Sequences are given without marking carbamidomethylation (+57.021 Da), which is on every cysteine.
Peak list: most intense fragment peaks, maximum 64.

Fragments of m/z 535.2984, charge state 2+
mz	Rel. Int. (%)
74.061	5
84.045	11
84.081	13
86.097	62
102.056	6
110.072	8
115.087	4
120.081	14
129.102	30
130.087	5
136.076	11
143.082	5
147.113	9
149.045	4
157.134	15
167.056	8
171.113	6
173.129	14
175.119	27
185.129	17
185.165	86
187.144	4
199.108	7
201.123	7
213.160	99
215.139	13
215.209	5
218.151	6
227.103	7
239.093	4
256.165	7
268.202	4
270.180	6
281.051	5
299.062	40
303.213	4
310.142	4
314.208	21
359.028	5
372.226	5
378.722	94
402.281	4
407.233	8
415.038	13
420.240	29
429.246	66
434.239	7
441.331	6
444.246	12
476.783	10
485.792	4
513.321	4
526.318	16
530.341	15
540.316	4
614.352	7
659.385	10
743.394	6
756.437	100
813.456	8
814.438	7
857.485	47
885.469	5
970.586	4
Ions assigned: 84.045 (immonium E-H2O); 84.081 (immonium K-NH3); 86.097 (immonium L/I); 102.056 (immonium E); 129.102 (y1-H2O+); 130.087 (y1-NH3+); 147.113 (y1+); 157.134 (a2+); 185.129 (b2+); 201.123 (y2-NH3+); 218.151 (y2+); 256.165 (b3+); 444.246 (y4+); 614.352 (y6+); 743.394 (y7+); 814.438 (y8+); 885.469 (y9+)
Putative peptide: LAAAEGLPEAK [near certain]
Calculated mass: 1068.5815 Da
Bonds covered: 7 of 10
Precursor neutral mass: 1068.582 Da

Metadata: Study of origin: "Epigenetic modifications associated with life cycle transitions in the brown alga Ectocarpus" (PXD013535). Sampled organism(s): Ectocarpus siliculosus. The peptides come from proteins digested with trypsin. Instrument: Q Exactive HF-X (fragmentation by HCD).